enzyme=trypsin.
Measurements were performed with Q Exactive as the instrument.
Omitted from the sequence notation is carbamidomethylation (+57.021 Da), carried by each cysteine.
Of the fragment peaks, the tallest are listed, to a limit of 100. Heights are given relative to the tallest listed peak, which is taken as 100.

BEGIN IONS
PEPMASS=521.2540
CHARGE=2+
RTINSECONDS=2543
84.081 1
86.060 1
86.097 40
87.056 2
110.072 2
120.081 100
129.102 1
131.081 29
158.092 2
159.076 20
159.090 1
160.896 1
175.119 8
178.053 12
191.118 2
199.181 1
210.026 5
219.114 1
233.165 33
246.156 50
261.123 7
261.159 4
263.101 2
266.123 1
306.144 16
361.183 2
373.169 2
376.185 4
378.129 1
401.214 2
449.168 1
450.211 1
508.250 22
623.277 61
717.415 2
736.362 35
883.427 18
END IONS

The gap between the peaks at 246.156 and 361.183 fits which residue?
The step is 115.027; aspartate (D) has residue mass 115.027 and matches it.

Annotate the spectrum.
imm. L/I at 86.097, imm. F at 120.081, a2 at 131.081, y1-NH3 at 158.092, b2 at 159.076, y1 at 175.119, int(AF-CO) at 191.118, int(AF) at 219.114, int(FI-CO) at 233.165, y2 at 246.156, int(FI) at 261.159, int(DF) at 263.101, b3 at 306.144, y3 at 361.183, int(FID) at 376.185, int(DFD) at 378.129, b4-H2O at 401.214, int(DFDA) at 449.168, y4 at 508.250, y5 at 623.277, y6 at 736.362, y7 at 883.427

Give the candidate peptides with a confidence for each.
SAFIDFDAR (prob. 0.99)

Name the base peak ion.
The peak at m/z 120.081 is the ion imm. F, which here means the immonium ion of phenylalanine.

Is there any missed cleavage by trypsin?
Missed sites: 0.